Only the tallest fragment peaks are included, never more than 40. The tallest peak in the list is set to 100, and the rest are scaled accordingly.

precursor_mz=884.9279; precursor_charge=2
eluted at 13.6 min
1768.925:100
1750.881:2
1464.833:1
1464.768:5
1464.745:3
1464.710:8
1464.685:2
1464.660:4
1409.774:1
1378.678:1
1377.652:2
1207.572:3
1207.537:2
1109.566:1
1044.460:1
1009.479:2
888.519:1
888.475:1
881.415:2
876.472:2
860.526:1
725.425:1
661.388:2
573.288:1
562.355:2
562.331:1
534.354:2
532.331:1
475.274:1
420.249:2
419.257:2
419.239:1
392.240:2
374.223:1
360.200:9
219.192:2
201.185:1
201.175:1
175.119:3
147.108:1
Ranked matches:
1. (+304.21)-SGIYYYNETQAR (prob. 90%)
Mods: an iTRAQ 8-plex tag on the N-terminus
Molecular formula: C72[13C]7H117N20[15N]O25
Monoisotopic mass: 1767.8735 Da
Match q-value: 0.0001
Source protein: peptide-methionine (S)-S-oxide reductase (Ahy_B03g068685, A0A445AAR3)
Protein's organism: Arachis hypogaea
Observed mass: 1767.841 Da
Fragment annotation: 175.119 [y1] | 1207.537 [y9] | 1377.652 [y11] | 534.354 [a3] | 562.355 [b3] | 392.240 [b1] | 881.415 [y7] | 725.425 [b4] | 1044.460 [y8] | 888.475 [b5]

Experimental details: Organism of origin: Arachis hypogaea. Recorded for this sample: run type: fraction series; material: shell; extract: high-pH reversed-phase peptide fraction; itraq channels: mixed treatment conditions. Peptides were generated by digestion with trypsin. Instrument = TripleTOF 5600.